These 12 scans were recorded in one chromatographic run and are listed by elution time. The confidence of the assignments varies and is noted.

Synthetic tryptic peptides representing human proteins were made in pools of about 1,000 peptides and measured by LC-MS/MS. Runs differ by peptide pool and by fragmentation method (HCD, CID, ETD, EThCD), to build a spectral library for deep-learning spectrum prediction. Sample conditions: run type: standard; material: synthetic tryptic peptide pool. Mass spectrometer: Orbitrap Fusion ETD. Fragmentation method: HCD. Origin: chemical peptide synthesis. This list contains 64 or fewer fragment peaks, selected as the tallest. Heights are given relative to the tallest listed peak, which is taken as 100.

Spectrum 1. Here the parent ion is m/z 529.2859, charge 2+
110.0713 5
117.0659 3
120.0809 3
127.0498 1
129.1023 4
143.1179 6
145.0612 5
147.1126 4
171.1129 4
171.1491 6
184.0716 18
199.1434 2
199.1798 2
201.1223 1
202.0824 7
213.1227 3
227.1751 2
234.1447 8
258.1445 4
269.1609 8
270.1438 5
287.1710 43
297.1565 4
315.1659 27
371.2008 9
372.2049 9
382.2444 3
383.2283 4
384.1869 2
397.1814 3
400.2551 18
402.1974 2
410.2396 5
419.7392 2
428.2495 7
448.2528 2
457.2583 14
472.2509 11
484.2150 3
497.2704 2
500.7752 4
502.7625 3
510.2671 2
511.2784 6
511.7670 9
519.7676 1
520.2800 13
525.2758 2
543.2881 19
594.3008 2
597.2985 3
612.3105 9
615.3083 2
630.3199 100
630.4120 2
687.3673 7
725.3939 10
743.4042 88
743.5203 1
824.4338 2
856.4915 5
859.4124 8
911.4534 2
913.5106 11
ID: unidentified

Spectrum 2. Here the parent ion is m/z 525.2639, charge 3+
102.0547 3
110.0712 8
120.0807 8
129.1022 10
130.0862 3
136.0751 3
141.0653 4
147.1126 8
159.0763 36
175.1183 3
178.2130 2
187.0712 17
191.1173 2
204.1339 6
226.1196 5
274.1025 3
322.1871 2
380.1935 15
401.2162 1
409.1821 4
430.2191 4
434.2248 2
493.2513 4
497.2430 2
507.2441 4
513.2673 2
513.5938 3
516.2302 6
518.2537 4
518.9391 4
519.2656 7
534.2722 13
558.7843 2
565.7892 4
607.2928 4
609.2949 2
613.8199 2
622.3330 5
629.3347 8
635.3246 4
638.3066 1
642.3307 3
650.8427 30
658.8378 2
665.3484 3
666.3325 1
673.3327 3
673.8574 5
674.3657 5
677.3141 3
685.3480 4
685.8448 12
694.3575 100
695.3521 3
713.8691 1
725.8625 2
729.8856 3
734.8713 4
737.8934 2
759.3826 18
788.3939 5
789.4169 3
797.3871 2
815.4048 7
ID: unknown

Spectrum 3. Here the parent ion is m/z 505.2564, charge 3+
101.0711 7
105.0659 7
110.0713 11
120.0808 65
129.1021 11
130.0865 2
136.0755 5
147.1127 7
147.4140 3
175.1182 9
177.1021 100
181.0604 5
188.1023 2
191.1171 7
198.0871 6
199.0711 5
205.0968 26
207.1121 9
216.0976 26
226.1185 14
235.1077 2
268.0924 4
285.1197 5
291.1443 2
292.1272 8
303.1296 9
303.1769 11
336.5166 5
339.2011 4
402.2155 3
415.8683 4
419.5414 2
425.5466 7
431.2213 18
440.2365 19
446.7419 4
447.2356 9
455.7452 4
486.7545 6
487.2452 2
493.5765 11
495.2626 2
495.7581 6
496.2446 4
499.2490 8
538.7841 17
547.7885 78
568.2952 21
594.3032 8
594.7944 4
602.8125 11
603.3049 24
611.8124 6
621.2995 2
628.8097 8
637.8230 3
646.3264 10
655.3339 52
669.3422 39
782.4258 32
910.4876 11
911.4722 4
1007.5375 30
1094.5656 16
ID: GFSQSPQLTQHQR
Estimated confidence: high, 99%
Labelled peaks: a2 177.1021, y9²⁺ 547.7885, immonium F 120.0808, y11²⁺ 655.3339, y5 669.3422, y6 782.4258, y8 1007.5375, internal-SQ 216.0976, b2 205.0968, y10-NH3²⁺ 603.3049, y4 568.2952, y3 440.2365, y9-H2O²⁺ 538.7841, y9 1094.5656, internal-PQ 226.1185, y2 303.1769, immonium H 110.0713, y10-H2O²⁺ 602.8125, y7 910.4876, y11-H2O²⁺ 646.3264, internal-SQS 303.1296, y1 175.1182, y7-NH3²⁺ 447.2356, internal-FS-CO 207.1121, b3 292.1272, prec-H2O³⁺ 499.2490, immonium Q 101.0711, y10²⁺ 611.8124, y8-NH3²⁺ 495.7581, internal-SQ-H2O 198.0871, internal-SQS-H2O 285.1197, internal-PQL 339.2011, y7²⁺ 455.7452, y7-H2O²⁺ 446.7419, y8-H2O²⁺ 495.2626, internal-SQ-CO 188.1023, internal-FS 235.1077

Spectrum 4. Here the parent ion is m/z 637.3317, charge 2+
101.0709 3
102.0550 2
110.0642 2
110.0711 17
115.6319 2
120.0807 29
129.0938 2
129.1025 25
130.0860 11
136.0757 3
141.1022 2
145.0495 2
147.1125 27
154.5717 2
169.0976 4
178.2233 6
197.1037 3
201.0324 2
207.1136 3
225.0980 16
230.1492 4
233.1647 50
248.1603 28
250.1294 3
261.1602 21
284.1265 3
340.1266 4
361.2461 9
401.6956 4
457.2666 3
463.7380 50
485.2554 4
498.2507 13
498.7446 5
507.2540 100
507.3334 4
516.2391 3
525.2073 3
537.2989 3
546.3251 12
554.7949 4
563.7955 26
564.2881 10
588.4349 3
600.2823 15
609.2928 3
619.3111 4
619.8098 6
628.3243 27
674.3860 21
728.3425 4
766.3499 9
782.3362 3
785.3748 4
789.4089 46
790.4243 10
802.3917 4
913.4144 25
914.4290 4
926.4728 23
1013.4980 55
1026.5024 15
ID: FLSHDQGQLTK
Estimated confidence: high, 99%
Labelled peaks: y9²⁺ 507.2540, y9 1013.4980, a2 233.1647, y8²⁺ 463.7380, y7 789.4089, immonium F 120.0807, y2 248.1603, prec-H2O²⁺ 628.3243, y1 147.1125, y10²⁺ 563.7955, b8 913.4144, y1-H2O 129.1025, y8 926.4728, b2 261.1602, y6 674.3860, immonium H 110.0711, internal-SH 225.0980, b5 600.2823, b9 1026.5024, y9-H2O²⁺ 498.2507, y5 546.3251, y1-NH3 130.0860, b10²⁺ 564.2881, y7 iso1 790.4243, y3 361.2461, y9-NH3²⁺ 498.7446, y2-H2O 230.1492, b4 485.2554, b6 728.3425, y10-H2O²⁺ 554.7949, internal-SHD 340.1266, b8 iso1 914.4290, internal-SH-CO 197.1037, immonium Q 101.0709

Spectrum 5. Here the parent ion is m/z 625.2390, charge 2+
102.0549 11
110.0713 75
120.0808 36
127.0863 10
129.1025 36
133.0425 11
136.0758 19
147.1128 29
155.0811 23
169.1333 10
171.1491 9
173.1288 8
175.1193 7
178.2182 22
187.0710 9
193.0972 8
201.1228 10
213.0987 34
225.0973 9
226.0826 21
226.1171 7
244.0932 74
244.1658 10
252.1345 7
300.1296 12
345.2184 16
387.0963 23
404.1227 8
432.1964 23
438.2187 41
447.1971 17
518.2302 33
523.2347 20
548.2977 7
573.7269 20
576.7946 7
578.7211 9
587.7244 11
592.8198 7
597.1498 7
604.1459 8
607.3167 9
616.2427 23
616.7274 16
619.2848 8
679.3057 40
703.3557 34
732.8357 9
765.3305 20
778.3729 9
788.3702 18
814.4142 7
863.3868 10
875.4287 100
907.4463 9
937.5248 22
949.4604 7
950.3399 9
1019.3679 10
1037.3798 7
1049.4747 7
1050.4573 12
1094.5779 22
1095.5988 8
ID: no reliable match

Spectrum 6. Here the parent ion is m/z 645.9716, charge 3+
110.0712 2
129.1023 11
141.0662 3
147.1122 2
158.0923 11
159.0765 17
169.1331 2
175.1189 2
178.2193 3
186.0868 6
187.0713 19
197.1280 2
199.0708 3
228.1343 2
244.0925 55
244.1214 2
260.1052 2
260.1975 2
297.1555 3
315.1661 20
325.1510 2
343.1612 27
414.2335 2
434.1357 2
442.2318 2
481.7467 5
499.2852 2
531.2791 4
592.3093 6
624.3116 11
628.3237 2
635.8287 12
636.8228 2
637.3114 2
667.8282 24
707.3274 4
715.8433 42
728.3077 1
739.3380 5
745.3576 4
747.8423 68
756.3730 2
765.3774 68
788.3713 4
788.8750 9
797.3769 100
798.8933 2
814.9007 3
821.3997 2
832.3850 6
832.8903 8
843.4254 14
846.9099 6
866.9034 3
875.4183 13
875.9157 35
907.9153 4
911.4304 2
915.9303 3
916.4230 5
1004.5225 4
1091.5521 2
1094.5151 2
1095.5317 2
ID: DAGVVC(+57.02)SGEVGTASPM(+15.99)ARR
Estimated confidence: high, 99%
Labelled peaks: y15²⁺ 797.3769, y15-CH4SO²⁺ 765.3774, y14²⁺ 747.8423, b3 244.0925, y14-CH4SO²⁺ 715.8433, b4 343.1612, y13²⁺ 667.8282, y5-NH3²⁺ 315.1661, b2 187.0713, a2 159.0765, y17-CH4SO²⁺ 843.4254, y17²⁺ 875.4183, y13-CH4SO²⁺ 635.8287, y1-NH3 158.0923, y12²⁺ 624.3116, y12-CH4SO²⁺ 592.3093, y16²⁺ 846.9099, y9²⁺ 481.7467, y10²⁺ 531.2791, y15-H2O²⁺ 788.3713, y17-NH3²⁺ 866.9034, y16-CH4SO²⁺ 814.9007, internal-AGV 228.1343, a5 414.2335, y1 175.1189, y10-CH4SO²⁺ 499.2852, internal-C(+57.02)SGE 434.1357, internal-VC(+57.02) 260.1052, b5 442.2318, b4-H2O 325.1510, b8-H2O 728.3077

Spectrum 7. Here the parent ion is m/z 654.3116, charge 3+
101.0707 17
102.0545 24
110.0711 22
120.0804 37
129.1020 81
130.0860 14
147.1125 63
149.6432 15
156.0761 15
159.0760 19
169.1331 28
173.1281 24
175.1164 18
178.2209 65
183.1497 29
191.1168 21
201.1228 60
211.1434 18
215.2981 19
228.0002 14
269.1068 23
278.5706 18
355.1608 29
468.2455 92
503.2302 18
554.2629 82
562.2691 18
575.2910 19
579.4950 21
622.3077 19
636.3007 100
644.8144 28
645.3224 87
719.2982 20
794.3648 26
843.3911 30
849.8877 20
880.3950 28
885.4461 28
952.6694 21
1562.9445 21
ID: unassigned

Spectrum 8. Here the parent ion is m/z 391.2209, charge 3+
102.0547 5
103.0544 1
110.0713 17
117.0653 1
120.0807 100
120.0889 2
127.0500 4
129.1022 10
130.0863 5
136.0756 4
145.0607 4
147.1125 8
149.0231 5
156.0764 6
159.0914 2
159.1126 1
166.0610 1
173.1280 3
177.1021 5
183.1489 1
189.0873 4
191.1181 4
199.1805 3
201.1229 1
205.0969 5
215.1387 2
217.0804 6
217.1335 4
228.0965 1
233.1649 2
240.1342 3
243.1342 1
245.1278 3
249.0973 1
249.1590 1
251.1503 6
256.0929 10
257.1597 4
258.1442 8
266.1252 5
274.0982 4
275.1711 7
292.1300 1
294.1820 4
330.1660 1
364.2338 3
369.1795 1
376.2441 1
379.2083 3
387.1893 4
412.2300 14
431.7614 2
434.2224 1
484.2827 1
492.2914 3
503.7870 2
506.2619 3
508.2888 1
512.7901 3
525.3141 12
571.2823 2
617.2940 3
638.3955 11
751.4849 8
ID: none found

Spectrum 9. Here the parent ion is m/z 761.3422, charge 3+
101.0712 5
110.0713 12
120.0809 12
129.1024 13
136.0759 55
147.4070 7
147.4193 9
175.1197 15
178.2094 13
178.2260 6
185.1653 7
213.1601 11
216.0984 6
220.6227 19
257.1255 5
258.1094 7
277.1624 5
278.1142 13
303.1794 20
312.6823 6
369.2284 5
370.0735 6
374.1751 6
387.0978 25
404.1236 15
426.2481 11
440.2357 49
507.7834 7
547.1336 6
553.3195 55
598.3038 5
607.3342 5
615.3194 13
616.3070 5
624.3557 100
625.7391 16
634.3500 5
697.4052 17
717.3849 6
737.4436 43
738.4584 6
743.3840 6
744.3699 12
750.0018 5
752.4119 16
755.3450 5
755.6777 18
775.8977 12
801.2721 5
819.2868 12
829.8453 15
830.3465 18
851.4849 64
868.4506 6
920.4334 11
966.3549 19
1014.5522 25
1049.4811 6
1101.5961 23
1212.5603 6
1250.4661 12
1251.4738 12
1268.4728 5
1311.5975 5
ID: none found

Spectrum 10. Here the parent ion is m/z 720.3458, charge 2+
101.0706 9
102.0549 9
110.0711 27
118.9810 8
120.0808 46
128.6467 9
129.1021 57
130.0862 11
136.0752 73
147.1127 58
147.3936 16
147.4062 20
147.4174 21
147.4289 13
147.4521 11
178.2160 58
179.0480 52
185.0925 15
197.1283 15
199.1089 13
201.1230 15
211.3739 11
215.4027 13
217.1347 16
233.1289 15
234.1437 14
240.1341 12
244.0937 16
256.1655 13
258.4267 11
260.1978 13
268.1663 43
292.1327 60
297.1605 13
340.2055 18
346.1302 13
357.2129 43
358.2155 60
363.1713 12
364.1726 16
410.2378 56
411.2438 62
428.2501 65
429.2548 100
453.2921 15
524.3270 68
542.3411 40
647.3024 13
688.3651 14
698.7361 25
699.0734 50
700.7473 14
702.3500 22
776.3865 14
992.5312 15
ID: no reliable match

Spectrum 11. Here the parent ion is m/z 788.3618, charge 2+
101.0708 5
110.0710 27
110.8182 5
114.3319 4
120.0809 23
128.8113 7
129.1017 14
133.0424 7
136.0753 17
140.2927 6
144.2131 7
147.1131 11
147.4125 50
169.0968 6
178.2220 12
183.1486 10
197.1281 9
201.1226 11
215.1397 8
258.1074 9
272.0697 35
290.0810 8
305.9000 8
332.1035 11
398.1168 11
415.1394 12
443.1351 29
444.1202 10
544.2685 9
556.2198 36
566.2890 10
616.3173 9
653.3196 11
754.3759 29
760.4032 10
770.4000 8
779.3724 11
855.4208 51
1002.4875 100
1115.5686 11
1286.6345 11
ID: unknown

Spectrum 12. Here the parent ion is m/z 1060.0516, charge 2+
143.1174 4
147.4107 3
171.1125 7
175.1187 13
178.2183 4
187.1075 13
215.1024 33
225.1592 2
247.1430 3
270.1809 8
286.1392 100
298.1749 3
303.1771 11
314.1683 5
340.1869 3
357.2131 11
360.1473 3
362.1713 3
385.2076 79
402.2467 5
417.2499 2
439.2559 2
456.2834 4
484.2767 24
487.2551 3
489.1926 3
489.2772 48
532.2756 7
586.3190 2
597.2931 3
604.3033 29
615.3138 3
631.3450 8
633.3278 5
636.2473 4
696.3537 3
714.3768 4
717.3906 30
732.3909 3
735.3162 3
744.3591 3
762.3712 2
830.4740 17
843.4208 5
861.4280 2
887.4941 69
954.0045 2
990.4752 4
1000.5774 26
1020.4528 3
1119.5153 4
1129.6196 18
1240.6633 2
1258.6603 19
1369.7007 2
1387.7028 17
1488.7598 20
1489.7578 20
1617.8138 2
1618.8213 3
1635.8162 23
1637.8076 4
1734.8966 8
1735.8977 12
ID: DVAVVFTEEELGLLDSVQR
Estimated confidence: high, 98%
Labelled peaks: b3 286.1392, b4 385.2076, y8 887.4941, y4 489.2772, b2 215.1024, y6 717.3906, y5 604.3033, y9 1000.5774, b5 484.2767, y14 1635.8162, y13 iso1 1489.7578, y13 1488.7598, y11 1258.6603, y10 1129.6196, y7 830.4740, y12 1387.7028, a2 187.1075, y1 175.1187, y15 iso1 1735.8977, a4 357.2131, y2 303.1771, internal-VAV 270.1809, y15 1734.8966, b6 631.3450, internal-VA 171.1125, y3 402.2467, b8-H2O 843.4208, a5 456.2834, b7-H2O 714.3768, b10 1119.5153, internal-VA-CO 143.1174, b9 990.4752, b7 732.3909, y14-H2O iso1 1618.8213, internal-VF 247.1430, b8 861.4280, y14-H2O 1617.8138, internal-AVVF 417.2499, y12-H2O 1369.7007